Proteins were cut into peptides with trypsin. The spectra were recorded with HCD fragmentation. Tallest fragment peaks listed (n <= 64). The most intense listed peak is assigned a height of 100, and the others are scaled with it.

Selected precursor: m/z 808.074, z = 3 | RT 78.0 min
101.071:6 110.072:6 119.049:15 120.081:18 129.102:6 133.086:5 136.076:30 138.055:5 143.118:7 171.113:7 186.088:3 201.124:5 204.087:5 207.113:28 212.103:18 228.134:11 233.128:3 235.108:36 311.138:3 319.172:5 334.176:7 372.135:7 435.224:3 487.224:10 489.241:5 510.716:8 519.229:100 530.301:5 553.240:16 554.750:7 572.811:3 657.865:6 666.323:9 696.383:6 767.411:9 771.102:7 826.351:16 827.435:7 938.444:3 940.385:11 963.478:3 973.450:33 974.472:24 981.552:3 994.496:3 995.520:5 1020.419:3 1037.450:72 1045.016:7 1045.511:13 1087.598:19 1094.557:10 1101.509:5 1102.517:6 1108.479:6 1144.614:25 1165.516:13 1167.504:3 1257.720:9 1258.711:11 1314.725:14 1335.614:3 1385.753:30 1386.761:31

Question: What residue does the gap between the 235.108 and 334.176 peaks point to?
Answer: The residue matching the gap of 99.068 is valine (V), residue mass 99.068.

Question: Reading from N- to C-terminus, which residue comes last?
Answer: R (arginine).

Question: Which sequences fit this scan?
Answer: AYVTLAAHFLGLGAPNC[Carbamidomethyl]LSM[Oxidation]GSR (prob. 0.99)

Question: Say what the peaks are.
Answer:
ion	m/z
imm(H)	110.072
imm(F)	120.081
imm(Y)	136.076
int(LG-CO)	143.118
int(LG)	171.113
int(VT)	201.124
a2	207.113
int(PN)	212.103
int(GLG)	228.134
b2	235.108
y3	319.172
b3	334.176
int(PNC[Carbamidomethyl])	372.135
b4	435.224
y5-CH4SO	489.241
y9-NH3 2+	510.716
y9 2+	519.229
b5-H2O	530.301
y5	553.240
y10 2+	554.750
b11 2+	572.811
b13 2+	657.865
y6	666.323
y7	826.351
b8	827.435
y9-CH4SO	973.450
y19 2+	994.496
y9-NH3	1020.419
y9	1037.450
y20 2+	1045.016
y20 2+ isotope	1045.511
b10	1087.598
y21 2+	1094.557
y11-CH4SO	1101.509
y11-CH4SO isotope	1102.517
y10	1108.479
b11	1144.614
y11	1165.516
b13	1314.725
y13	1335.614
b14	1385.753
b14 isotope	1386.761

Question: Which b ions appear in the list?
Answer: b2, b3, b4, b8, b10, b11, b13 and b14.

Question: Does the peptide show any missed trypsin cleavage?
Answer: Count: 0.